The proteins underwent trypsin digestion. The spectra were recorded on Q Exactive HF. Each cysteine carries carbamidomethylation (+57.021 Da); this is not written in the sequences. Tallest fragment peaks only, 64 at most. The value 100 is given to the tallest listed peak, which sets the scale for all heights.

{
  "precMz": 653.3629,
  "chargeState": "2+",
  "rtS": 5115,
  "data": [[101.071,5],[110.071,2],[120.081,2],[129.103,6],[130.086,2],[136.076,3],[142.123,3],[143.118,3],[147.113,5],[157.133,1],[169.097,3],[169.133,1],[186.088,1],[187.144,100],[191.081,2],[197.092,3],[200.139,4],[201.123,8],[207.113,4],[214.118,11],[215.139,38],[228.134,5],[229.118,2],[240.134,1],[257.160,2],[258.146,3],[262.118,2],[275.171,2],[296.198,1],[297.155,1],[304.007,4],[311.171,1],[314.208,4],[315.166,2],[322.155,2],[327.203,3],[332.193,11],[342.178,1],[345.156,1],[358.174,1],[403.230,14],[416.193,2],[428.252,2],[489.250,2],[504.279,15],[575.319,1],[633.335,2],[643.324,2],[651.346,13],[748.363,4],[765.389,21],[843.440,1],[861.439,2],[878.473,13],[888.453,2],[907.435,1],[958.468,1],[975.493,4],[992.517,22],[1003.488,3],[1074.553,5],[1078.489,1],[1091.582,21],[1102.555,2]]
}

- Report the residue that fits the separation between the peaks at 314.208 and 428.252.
  Observed difference: 114.044. Matching residue: asparagine (N). Residue mass: 114.043.

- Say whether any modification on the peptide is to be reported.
  No, there is none to report.

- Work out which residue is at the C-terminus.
  The residue is lysine (K).

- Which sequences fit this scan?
  1) TIVNLNFTAGQK (confident, 99%)

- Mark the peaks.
  y1 (147.11), y2 (275.17), y3 (332.19), y4 (403.23), y5 (504.28), y6 (651.35), y7 (765.39), y8 (878.47), y9 (992.52), y10 (1091.58), b2 (215.14), b3 (314.21), b4 (428.25), y1-H2O (129.10), y1-NH3 (130.09), y2-H2O (257.16), y2-NH3 (258.15), y3-NH3 (315.17), y6-H2O (633.34), y7-NH3 (748.36), y8-NH3 (861.44), y9-NH3 (975.49), y10-NH3 (1074.55), b3-H2O (296.20), a2 (187.14), int. GQ (186.09), int. NL-CO (200.14), int. VN (214.12), int. NL (228.13), int. NF (262.12), int. IVN (327.20), int. NLN (342.18), int. TAGQ (358.17), imm Q (101.07), imm F (120.08)